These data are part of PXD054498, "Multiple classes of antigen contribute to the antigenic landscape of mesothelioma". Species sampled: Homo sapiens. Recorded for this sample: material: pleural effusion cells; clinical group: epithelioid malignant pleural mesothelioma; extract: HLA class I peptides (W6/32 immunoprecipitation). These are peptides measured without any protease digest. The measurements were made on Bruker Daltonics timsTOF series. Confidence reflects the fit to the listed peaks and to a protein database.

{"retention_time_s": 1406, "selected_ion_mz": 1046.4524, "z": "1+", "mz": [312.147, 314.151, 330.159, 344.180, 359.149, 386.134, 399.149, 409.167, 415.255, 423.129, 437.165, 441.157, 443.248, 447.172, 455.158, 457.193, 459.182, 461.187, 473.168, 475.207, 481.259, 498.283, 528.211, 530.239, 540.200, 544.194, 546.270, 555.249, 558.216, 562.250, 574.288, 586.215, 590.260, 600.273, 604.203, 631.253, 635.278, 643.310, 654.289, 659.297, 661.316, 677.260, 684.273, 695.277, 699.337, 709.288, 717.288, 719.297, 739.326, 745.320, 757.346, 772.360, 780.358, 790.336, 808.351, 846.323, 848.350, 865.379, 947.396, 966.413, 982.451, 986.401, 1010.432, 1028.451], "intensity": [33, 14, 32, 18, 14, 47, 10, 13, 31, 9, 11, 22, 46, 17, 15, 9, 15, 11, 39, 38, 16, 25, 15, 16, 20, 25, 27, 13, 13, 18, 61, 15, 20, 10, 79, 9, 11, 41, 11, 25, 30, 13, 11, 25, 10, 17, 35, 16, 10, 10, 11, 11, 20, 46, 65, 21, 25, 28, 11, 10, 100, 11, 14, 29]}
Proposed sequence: VTEIMSM[+15.9949]GY (confidence 95%)
Monoisotopic mass: 1045.4460 Da | Mass error: -0.9 ppm | Bonds covered: 8 of 8 | Protein match: UV excision repair protein RAD23 homolog B (RAD23B, P54727) | Residues whose order the peaks leave open: none
Fragment ions: p-CH4SO (982.451), y5 (604.203), b7 (808.351), b5 (574.288), y3 (386.134), b4 (443.248), b7-H2O (790.336), b6-H2O (643.310), y4 (473.168), y6 (717.288), b3 (330.159), a4 (415.255), b6 (661.316), p-H2O (1028.451), b8 (865.379), y7 (846.323), y5-CH4SO (540.200), a7 (780.358), internal TEI (344.180), y4-H2O (455.158), y4-CH4SO (409.167), y8 (947.396), internal MSM[+15.9949]G (423.129)